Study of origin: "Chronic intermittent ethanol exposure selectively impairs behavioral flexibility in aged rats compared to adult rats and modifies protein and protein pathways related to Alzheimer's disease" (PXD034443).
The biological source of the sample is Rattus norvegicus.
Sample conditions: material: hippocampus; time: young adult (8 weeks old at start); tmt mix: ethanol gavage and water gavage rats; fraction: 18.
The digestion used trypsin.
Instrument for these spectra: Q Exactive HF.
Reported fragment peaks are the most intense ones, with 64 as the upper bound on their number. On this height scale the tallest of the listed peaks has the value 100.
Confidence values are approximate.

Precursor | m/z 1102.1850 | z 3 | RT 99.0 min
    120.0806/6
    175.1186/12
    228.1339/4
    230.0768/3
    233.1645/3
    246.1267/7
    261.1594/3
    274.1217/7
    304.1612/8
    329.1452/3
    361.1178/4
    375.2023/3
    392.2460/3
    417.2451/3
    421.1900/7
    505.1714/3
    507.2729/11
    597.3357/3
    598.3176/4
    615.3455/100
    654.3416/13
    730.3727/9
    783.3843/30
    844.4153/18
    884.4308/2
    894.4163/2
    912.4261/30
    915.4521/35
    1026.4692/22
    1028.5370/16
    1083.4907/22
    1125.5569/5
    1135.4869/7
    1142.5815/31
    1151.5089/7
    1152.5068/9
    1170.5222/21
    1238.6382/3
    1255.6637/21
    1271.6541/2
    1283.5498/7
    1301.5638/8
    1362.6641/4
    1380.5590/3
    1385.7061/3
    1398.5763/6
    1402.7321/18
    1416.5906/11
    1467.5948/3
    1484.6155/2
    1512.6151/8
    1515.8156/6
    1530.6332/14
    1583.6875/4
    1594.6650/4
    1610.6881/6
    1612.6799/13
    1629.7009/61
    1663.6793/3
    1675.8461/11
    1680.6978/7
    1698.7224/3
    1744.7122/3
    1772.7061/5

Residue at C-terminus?
It is arginine (R).

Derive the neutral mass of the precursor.
Taking the proton mass 1.00728 off the m/z and then multiplying by 3 gives 3303.533 Da.

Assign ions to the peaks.
y1 at 175.1186 | y2 at 304.1612 | y3 at 417.2451 | y5 at 615.3455 | y6 at 730.3727 | y7 at 844.4153 | y8 at 915.4521 | y9 at 1028.5370 | y10 at 1142.5815 | y11 at 1255.6637 | y12 at 1402.7321 | y13 at 1515.8156 | y14 at 1675.8461 | b1 at 392.2460 | b2 at 507.2729 | b3 at 654.3416 | b4 at 783.3843 | b5 at 912.4261 | b6 at 1026.4692 | b7 at 1083.4907 | b8 at 1170.5222 | b9 at 1301.5638 | b10 at 1416.5906 | b11 at 1530.6332 | b12 at 1629.7009 | y5-H2O at 597.3357 | y5-NH3 at 598.3176 | y10-NH3 at 1125.5569 | y11-NH3 at 1238.6382 | y12-NH3 at 1385.7061 | b5-H2O at 894.4163 | b8-H2O at 1152.5068 | b9-H2O at 1283.5498 | b10-H2O at 1398.5763 | b11-H2O at 1512.6151 | b12-NH3 at 1612.6799 | b13-NH3 at 1772.7061 | a5 at 884.4308 | int LN at 228.1339 | int DN at 230.0768 | int LF-CO at 233.1645 | int C(cam)L-CO at 246.1267 | int LF at 261.1594 | int C(cam)L at 274.1217 | int DNV at 329.1452 | int MDN at 361.1178 | int FLN at 375.2023 | int C(cam)LF at 421.1900 | immonium F at 120.0806

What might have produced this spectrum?
(tmtpro)-SDFEENGSMDNVC(cam)LFLNLANDPTIER
Conf.: 99%

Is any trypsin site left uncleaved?
No site was missed.